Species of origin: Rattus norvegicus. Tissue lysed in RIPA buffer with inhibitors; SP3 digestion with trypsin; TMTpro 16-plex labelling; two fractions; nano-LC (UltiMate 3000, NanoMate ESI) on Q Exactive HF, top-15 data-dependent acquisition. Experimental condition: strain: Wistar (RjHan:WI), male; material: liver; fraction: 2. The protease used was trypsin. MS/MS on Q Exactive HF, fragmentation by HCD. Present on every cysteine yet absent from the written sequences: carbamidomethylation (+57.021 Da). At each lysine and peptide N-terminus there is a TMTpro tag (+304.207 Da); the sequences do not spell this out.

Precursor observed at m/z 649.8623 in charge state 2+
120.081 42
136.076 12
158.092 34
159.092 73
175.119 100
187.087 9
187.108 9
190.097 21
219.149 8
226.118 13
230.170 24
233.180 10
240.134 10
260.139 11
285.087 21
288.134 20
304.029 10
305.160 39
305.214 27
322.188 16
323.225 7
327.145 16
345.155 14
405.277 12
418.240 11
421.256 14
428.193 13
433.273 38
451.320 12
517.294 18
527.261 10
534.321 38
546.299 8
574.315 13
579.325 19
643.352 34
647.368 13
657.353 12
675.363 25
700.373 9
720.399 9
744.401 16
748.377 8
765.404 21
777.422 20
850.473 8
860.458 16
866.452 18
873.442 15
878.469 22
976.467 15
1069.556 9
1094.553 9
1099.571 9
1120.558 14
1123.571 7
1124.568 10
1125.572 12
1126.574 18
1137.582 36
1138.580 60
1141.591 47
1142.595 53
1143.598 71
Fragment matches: y_1 +R (175.119); y_2 +F (322.188); y_3 +V (421.256); y_5 +GT (579.325); y_6 +W (765.404); y_7 +T (866.452); b_1 +Q (433.273); b_2 +T (534.321); b_3 +W (720.399); b_4 +G (777.422); b_5 +T (878.469); y_1-NH3 (158.092); y_2-NH3 (305.160); y_6-NH3 (748.377); b_2-NH3 (517.294); b_5-H2O (860.458); a_1 (405.277); a_5 (850.473); TW-CO internal (260.139); TW internal (288.134); TWG-H2O internal (327.145); TWG internal (345.155); imm. F (120.081); imm. W (159.092); whole tag (305.214)
Sequences that fit:
1. QTWGTVFR (prob. 99%)
Modifications: only the fixed ones
Theoretical neutral mass: 1297.7104 Da
Explained intensity: 48%
Bond coverage: 7 of 7
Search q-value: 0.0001
Protein match: Phenylalanine-4-hydroxylase (Pah, P04176)
Protein positions: 185-192
Measured neutral mass: 1297.710 Da
Order not shown by the fragments: none